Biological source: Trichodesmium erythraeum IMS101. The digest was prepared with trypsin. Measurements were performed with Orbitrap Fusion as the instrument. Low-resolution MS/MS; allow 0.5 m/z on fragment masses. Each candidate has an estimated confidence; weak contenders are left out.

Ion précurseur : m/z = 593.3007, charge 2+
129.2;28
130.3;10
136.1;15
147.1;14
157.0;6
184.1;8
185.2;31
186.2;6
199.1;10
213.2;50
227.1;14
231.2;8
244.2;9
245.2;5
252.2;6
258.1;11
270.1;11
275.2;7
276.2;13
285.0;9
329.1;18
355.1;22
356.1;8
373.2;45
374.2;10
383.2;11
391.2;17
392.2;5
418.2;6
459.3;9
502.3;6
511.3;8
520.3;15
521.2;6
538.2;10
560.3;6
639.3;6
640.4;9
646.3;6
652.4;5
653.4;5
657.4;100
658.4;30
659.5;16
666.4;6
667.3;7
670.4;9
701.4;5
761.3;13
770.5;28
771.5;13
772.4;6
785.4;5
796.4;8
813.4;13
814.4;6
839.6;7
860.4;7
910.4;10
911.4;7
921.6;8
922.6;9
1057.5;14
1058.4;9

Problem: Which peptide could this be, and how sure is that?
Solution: KFNEFFPEK
Confidence in the match: 0.99

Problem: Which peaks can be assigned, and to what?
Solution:
  147.1 y1
  373.2 y3
  520.3 y4
  667.3 y5
  796.4 y6
  1057.5 y8
  666.4 b5
  813.4 b6
  129.2 y1-H2O
  355.1 y3-H2O
  785.4 a6
  258.1 b2-H2O or y2-H2O
  276.2 y2 or b2
  910.4 y7 or b7
  374.2 y3 isotope
  521.2 y4 isotope
  814.4 b6 isotope
  1058.4 y8 isotope

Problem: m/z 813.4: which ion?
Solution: What appears at m/z 813.4 is b6, namely the first 6 residues (KFNEFF), charge 1+.

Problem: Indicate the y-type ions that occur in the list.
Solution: y1, y3, y4, y5, y6 and y8.

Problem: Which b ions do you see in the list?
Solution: b5 and b6.

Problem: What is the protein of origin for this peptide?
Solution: ThiJ/PfpI (Tery_5019, Q10UZ3), residues 24 to 32.